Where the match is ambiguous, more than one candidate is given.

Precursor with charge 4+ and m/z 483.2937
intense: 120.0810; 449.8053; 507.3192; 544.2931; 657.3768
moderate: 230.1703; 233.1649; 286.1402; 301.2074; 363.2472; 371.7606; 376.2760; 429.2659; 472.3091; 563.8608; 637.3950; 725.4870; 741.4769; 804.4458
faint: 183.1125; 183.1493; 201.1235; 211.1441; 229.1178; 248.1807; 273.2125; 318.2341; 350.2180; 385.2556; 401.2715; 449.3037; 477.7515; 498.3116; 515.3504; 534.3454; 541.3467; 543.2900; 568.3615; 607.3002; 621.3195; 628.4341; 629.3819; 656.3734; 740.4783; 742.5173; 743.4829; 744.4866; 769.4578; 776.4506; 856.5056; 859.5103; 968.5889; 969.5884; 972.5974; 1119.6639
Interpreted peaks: 120.0810 is imm(F), 183.1493 is internal PL-CO, 201.1235 is internal DL-CO, 211.1441 is internal PL, 229.1178 is internal DL, 230.1703 is cleaved tag, 273.2125 is a_1, 286.1402 is internal LDG, 301.2074 is b_1, 363.2472 is y_4-NH3++, 371.7606 is y_4++, 376.2760 is y_1, 401.2715 is a_2, 429.2659 is b_2, 449.8053 is y_6++, 498.3116 is y_7-H2O++, 507.3192 is y_7++, 515.3504 is y_2-NH3, 544.2931 is b_3, 563.8608 is y_8++, 628.4341 is y_3-NH3, 629.3819 is a_4, 637.3950 is y_9++, 657.3768 is b_4, 725.4870 is y_4-NH3, 742.5173 is y_4, 776.4506 is a_5, 804.4458 is b_5
Candidate: (tmt)-AQDLFLDGVPLRK(tmt)
Estimated probability: 99%
Modified residues: a TMT 6/10/11-plex tag on the N-terminus and a TMT 6/10/11-plex tag on K13
Calculated monoisotopic mass: 1929.1453 Da
Matched intensity: 85%
Backbone bonds with an ion: 9 of 12
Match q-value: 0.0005
Protein: E3 ubiquitin-protein ligase RNF213 (RNF213, Q63HN8)
Precursor neutral mass: 1929.146 Da
Order not fixed by the main ion series: G8-V9, P10-R12

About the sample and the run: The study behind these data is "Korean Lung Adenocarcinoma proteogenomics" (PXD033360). The sample comes from Homo sapiens. Conditions of this sample: material: lung tissue; clinical group: never-smoker lung adenocarcinoma without EGFR or ALK alteration; extract: tryptic peptides, high-pH reversed-phase fraction, global proteome; fraction: 12. Digestion protease: trypsin. Mass spectrometer: Q Exactive. Fragmentation method: HCD.